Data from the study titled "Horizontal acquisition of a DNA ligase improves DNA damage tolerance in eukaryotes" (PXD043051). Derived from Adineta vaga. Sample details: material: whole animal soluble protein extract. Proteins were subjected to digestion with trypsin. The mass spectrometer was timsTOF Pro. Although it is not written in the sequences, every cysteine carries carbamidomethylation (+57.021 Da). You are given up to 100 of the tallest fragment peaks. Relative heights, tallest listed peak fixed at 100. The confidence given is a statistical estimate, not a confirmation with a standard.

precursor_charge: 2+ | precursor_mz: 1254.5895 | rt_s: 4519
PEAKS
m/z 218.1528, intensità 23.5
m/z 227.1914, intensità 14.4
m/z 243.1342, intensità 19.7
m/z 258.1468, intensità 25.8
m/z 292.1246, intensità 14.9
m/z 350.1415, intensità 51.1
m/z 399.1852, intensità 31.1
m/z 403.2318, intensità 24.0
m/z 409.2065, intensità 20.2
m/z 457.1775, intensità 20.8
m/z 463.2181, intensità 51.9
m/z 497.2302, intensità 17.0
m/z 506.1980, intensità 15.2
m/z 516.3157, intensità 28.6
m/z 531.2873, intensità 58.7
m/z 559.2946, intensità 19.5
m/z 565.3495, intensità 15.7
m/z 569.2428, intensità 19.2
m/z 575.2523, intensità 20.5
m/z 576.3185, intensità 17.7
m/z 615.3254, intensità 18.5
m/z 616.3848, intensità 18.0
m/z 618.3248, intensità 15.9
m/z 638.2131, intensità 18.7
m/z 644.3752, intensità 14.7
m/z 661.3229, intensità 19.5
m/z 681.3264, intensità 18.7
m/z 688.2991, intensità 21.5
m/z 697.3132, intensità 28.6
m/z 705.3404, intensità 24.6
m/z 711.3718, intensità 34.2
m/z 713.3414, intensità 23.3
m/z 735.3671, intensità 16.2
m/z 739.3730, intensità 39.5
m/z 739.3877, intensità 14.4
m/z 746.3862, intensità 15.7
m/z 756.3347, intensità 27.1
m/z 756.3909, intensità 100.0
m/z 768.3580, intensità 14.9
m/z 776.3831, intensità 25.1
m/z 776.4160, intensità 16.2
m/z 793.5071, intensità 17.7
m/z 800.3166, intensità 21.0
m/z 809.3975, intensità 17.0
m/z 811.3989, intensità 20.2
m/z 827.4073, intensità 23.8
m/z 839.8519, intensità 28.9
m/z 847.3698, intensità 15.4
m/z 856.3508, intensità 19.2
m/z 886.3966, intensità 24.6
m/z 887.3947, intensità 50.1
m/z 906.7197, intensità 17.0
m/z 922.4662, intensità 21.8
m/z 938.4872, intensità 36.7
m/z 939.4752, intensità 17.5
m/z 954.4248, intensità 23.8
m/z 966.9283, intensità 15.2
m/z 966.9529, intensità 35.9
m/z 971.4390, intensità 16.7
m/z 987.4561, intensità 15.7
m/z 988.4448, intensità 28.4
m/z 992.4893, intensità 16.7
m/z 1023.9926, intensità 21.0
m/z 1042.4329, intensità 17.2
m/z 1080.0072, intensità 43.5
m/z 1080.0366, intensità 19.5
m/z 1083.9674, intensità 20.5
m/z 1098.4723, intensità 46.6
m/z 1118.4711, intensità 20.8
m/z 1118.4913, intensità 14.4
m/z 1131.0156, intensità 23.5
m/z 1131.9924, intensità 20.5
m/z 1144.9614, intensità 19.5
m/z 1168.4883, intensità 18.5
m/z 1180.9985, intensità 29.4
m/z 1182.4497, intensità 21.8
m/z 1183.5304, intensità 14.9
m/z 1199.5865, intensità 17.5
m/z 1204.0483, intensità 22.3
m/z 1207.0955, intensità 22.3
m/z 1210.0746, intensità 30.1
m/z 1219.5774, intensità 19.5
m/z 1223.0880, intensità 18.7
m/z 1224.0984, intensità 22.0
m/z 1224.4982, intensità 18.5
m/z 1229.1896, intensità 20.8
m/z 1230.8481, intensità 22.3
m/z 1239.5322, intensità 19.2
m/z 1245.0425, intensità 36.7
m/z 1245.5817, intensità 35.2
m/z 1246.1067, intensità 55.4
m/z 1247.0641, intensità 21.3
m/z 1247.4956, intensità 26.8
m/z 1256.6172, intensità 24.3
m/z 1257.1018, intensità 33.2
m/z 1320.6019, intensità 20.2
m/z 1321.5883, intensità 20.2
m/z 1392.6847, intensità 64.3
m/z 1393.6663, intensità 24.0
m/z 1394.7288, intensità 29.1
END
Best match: GYEIIYM(ox)TEPIDEYCVQQLK
Certainty: high, 90%
Also possible: none
Bond coverage: 9 of 19 | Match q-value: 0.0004 | Measured neutral mass: 2507.164 Da
Peak assignments: 350.1415 (b3); 463.2181 (b4); 516.3157 (y4); 711.3718 (a6); 739.3730 (b6); 886.3966 (b7); 938.4872 (y7); 966.9283 (y15^2+); 987.4561 (b8); 1080.0366 (y17^2+); 1098.4723 (b9-18); 1245.5817 (parent-18^2+); 1392.6847 (y11)